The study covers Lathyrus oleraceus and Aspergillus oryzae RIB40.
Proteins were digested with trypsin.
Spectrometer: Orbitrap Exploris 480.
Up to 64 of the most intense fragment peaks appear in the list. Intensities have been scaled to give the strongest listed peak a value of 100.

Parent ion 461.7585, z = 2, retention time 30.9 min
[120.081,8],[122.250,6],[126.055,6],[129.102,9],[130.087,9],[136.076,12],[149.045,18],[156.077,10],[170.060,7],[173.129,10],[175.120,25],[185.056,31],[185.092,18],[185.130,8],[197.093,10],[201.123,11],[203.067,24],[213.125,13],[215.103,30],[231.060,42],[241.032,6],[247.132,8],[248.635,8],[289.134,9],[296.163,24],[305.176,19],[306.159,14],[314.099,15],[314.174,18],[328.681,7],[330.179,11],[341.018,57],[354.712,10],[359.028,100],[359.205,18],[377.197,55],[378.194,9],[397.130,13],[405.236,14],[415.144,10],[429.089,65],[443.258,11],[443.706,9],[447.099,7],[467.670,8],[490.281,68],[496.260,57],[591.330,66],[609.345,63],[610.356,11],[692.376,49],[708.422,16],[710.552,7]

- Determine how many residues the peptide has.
  Length: 8 residues.

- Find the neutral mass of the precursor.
  Multiplying (m/z − 1.00728) by 2 gives a neutral mass of 921.502 Da.

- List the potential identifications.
  1. (ac)-ATVIHSPR - confident

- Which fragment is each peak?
  175.120 -> y1, 197.093 -> b2-H2O, 215.103 -> b2, 248.635 -> y4++, 296.163 -> b3-H2O, 305.176 -> y5++, 314.174 -> b3, 354.712 -> y6++, 359.205 -> y3, 405.236 -> y7++, 496.260 -> y4, 591.330 -> y5-H2O, 609.345 -> y5, 708.422 -> y6

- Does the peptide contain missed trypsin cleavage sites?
  No missed sites.